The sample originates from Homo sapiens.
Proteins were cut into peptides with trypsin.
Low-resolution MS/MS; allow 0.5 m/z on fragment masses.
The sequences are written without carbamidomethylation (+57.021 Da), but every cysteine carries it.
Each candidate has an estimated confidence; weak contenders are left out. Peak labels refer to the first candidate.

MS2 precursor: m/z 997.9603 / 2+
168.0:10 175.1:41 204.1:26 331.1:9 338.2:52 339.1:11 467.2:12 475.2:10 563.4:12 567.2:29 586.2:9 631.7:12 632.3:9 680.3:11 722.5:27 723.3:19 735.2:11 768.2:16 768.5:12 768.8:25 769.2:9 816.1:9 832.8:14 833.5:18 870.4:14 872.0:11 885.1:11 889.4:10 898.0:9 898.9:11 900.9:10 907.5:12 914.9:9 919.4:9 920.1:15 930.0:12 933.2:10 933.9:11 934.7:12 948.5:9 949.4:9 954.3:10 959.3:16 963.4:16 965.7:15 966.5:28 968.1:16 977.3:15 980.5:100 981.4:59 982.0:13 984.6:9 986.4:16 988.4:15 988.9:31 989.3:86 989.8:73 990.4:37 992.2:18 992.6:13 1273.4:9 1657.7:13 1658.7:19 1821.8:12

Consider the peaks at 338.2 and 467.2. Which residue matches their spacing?
Observed 129.0, residue mass 129.0, matched to glutamate (E).

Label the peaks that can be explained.
989.3,parent-H2O²⁺
989.8,parent-NH3²⁺
338.2,y2
175.1,y1
567.2,y9²⁺
722.5,y5
988.4,y8-NH3
832.8,y14²⁺
1657.7,b15
768.5,y13²⁺
467.2,y3
948.5,y7
1273.4,b12
331.1,b3
586.2,b6-H2O

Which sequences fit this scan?
SNEEGSEEKGPEVREYR [firm]

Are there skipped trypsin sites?
The number of missed sites is 2: after K9 and R14.

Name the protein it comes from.
14-3-3 protein sigma (SFN, P31947), residues 69 to 85.

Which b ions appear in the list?
b3, b12 and b15.